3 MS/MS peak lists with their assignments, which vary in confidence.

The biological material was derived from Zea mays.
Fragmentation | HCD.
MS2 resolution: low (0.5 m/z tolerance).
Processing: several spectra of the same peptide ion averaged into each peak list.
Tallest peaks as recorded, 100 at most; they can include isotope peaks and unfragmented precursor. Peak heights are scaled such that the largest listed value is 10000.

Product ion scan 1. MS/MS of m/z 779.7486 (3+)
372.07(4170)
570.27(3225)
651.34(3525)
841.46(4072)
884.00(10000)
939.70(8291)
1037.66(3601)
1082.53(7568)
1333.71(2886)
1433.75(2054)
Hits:
#1 AQLM[Oxidation]IPYATHLLQFTEAVFK	60%
Ion assignments: [(939.70, "y16++"), (1082.53, "y9+"), (841.46, "y7+"), (1433.75, "y12+")]

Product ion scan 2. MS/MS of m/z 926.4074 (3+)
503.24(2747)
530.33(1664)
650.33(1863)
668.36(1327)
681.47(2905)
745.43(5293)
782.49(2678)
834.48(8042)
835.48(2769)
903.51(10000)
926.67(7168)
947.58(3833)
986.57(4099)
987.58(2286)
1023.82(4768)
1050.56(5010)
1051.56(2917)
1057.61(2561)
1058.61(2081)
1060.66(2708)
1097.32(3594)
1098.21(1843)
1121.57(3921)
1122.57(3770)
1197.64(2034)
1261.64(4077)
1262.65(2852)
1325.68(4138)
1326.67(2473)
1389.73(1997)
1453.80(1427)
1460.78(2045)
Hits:
#1 DGGGSM[Oxidation]FGGIGSTIAQGM[Oxidation]AFGTGSAM[Oxidation]AHR	90%
Bond coverage: 9 of 28
Ion assignments: [(903.51, "y9+"), (745.43, "y7+"), (1050.56, "y10+"), (1325.68, "y13+"), (1121.57, "y11+"), (1051.56, "y10+ iso1"), (503.24, "b6-H2O+"), (782.49, "b9+"), (1326.67, "y13+ iso1"), (650.33, "b7-H2O+"), (530.33, "y4+"), (1453.80, "y14+"), (668.36, "b7+")]

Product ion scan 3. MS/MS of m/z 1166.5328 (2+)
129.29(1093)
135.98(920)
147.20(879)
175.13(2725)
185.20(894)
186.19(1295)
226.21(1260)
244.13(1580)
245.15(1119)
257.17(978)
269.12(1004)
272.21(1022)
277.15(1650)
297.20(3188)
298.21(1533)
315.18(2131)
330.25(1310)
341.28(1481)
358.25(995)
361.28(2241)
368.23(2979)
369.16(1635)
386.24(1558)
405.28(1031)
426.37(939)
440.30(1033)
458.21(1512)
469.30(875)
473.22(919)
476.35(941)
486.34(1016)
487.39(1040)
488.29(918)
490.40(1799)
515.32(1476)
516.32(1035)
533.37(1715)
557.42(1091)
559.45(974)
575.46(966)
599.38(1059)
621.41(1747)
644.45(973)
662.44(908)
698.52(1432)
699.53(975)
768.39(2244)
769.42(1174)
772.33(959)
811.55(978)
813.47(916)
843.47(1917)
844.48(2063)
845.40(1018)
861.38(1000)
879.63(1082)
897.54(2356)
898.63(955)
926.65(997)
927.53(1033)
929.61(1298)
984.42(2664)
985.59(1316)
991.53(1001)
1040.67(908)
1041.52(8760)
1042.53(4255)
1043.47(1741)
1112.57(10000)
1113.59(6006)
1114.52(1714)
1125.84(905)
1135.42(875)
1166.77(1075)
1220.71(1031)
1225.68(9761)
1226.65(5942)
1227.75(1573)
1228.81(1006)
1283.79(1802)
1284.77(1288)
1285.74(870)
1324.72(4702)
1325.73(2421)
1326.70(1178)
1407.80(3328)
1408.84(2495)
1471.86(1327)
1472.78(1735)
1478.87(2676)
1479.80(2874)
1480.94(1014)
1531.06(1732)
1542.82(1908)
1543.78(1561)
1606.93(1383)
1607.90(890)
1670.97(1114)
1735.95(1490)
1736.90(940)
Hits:
#1 ENAAFEQAM[Oxidation]VLAGSEFMESVR	99%
Bond coverage: 18 of 20
Ion assignments: [(1112.57, "y10+"), (1225.68, "y11+"), (1041.52, "y9+"), (1113.59, "y10+ iso1"), (1226.65, "y11+ iso1"), (1324.72, "y12+"), (1042.53, "y9+ iso1"), (297.20, "b3-H2O+"), (368.23, "b4-H2O+"), (175.13, "y1+"), (984.42, "y8+"), (1325.73, "y12+ iso1"), (897.54, "y7+"), (768.39, "y6+"), (361.28, "y3+"), (315.18, "b3+"), (844.48, "b8-NH3+"), (843.47, "b8-H2O+"), (1542.82, "y14+"), (490.40, "y4+"), (621.41, "y5+"), (533.37, "b5+"), (244.13, "b2+"), (1543.78, "y14+ iso1"), (386.24, "b4+"), (515.32, "b5-H2O+"), (1471.86, "y13+"), (985.59, "y8+ iso1"), (226.21, "b2-H2O+"), (769.42, "y6+ iso1"), (1670.97, "y15+"), (1220.71, "b11+"), (845.40, "b8-NH3+ iso1"), (991.53, "b9-NH3+"), (861.38, "b8+"), (358.25, "a4+"), (257.17, "y2-NH3+"), (772.33, "b7-H2O+"), (898.63, "y7+ iso1"), (662.44, "b6+")]